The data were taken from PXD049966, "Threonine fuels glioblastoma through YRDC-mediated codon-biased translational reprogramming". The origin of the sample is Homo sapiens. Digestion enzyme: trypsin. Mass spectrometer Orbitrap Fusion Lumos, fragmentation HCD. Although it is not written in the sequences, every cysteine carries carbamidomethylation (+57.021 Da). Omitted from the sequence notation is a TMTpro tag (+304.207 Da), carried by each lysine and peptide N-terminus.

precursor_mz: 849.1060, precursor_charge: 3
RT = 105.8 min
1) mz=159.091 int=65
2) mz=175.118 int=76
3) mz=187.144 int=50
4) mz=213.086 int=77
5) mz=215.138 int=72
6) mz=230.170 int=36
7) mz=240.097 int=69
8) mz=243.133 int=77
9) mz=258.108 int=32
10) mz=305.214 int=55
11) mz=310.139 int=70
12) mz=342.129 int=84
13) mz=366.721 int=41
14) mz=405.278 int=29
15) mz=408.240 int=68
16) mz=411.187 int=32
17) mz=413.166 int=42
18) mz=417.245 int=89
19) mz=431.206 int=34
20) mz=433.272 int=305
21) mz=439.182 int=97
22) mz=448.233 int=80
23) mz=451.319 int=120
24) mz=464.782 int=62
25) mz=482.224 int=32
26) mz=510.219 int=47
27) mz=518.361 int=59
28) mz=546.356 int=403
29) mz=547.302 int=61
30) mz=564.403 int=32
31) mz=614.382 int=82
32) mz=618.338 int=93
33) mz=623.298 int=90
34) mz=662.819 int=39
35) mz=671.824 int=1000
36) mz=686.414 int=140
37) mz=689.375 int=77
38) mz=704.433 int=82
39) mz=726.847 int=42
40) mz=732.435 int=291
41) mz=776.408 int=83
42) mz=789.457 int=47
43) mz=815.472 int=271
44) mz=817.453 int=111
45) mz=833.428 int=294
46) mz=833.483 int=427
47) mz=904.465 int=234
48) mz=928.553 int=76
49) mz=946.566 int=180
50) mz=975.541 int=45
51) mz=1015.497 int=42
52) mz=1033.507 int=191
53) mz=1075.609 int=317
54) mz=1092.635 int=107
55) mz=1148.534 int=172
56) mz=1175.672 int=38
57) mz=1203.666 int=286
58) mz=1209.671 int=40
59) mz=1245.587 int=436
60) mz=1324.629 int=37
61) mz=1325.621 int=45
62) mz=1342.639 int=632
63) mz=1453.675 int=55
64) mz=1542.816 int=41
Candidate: QIWTLEQPPDEAGSAAVCLR
Est. probability: 99%
PTMs: only the fixed ones
Molecular formula: C105[13C]7H178N28[15N]2O35S
Calculated mass: 2544.2967 Da
Explained intensity: 86%
Backbone bonds with an ion: 18 of 19
Protein match: Fascin (FSCN1, Q16658)
Residues the ladder does not order: C18-L19
Fragment ions:
immonium W	159.091
y1	175.118
TL-CO internal	187.144
PD internal	213.086
TL internal	215.138
EQ-H2O internal	240.097
LE internal	243.133
EQ internal	258.108
whole tag	305.214
PPD internal	310.139
PDE internal	342.129
a1	405.278
PDEA internal	413.166
y3-NH3	431.206
b1	433.272
PPDE internal	439.182
y3	448.233
PPDEA internal	510.219
a2	518.361
b2	546.356
y4	547.302
y5	618.338
y12^2	623.298
y13-H2O^2	662.819
y13^2	671.824
y6	689.375
y14-H2O^2	726.847
b3	732.435
y7	776.408
b4-H2O	815.472
y8	833.428
b4	833.483
y9	904.465
b5-H2O	928.553
b5	946.566
y10-H2O	1015.497
y10	1033.507
b6	1075.609
y11	1148.534
a7	1175.672
b7	1203.666
y12	1245.587
y13-H2O	1324.629
y13-NH3	1325.621
y13	1342.639
y14-NH3	1453.675